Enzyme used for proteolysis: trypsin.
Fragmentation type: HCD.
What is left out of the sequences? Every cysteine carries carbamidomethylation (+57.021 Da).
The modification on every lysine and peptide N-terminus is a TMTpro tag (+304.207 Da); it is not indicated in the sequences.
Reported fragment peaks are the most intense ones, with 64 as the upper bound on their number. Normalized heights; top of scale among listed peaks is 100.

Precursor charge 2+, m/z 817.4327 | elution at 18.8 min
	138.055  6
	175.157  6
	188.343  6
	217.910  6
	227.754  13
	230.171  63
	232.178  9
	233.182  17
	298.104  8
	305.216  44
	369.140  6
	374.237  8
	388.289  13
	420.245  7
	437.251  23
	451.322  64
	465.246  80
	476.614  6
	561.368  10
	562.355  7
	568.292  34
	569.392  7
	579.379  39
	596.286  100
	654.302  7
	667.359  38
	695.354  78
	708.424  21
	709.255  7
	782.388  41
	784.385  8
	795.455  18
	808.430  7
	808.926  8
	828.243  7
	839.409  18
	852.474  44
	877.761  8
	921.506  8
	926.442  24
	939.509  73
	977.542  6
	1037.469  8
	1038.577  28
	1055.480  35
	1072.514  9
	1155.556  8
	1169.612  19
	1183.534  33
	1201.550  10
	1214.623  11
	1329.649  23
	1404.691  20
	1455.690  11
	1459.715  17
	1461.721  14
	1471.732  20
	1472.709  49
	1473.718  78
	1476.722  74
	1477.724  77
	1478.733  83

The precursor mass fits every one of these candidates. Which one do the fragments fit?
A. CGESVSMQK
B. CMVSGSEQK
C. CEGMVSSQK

B, namely CMVSGSEQK.

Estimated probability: 99%
Explained peaks: 451.322 y1, 579.379 y2, 708.424 y3, 795.455 y4, 852.474 y5, 939.509 y6, 1038.577 y7, 1169.612 y8, 465.246 b1, 596.286 b2, 695.354 b3, 782.388 b4, 839.409 b5, 926.442 b6, 1055.480 b7, 1183.534 b8, 561.368 y2-H2O, 562.355 y2-NH3, 921.506 y6-H2O, 1037.469 b7-H2O, 437.251 a1, 568.292 a2, 667.359 a3, 1155.556 a8, 808.430 p-H2O²⁺, 305.216 whole tag, 808.926 p-H2O²⁺ isotope